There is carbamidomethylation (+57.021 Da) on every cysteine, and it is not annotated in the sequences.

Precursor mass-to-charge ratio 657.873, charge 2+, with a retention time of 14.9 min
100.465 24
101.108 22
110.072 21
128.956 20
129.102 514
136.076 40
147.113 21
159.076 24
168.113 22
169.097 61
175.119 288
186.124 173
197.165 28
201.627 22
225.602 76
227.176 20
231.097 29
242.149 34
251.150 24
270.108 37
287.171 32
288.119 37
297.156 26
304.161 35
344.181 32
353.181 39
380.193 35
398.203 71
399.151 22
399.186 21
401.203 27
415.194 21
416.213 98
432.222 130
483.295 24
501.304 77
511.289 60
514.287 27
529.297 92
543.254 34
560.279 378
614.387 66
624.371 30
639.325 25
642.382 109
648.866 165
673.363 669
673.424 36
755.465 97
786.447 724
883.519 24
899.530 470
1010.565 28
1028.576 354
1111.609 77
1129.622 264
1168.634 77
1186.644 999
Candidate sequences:
#1 KGTELLLQQER, 0.99
Mods: none | Monoisotopic mass: 1313.7303 Da | Intensity explained: 86% | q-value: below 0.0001 | Source protein: Leucyl-cystinyl aminopeptidase (Lnpep, Q8C129) | Measured neutral mass: 1313.731 Da | Stretches of unproven order: none
Matched peaks:
* 101.108 = a1
* 159.076 = internal-GT
* 168.113 = b2-H2O
* 169.097 = b2-NH3
* 175.119 = y1
* 186.124 = b2
* 227.176 = internal-LL
* 231.097 = internal-TE
* 242.149 = internal-LQ
* 270.108 = internal-GTE-H2O
* 287.171 = b3
* 288.119 = internal-GTE
* 304.161 = y2
* 344.181 = internal-TEL
* 398.203 = b4-H2O
* 399.186 = b4-NH3
* 401.203 = internal-GTEL
* 415.194 = y3-NH3
* 416.213 = b4
* 432.222 = y3
* 483.295 = internal-LLQQ
* 501.304 = a5
* 511.289 = b5-H2O
* 529.297 = b5
* 543.254 = y4-NH3
* 560.279 = y4
* 614.387 = a6
* 624.371 = b6-H2O
* 642.382 = b6
* 648.866 = precursor-H2O++
* 673.363 = y5
* 755.465 = b7
* 786.447 = y6
* 883.519 = b8
* 899.530 = y7
* 1010.565 = y8-H2O
* 1028.576 = y8
* 1111.609 = y9-H2O
* 1129.622 = y9
* 1168.634 = y10-H2O
* 1186.644 = y10

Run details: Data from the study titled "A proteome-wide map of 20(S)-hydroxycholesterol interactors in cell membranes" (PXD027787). The origin of the sample is Mus musculus. Sample conditions: strain: NIH3T3; material: cell lysate; extract: biotinylated 20(S)-hydroxycholesterol probe pulldown. The proteins had been digested by trypsin. Frag. method: HCD.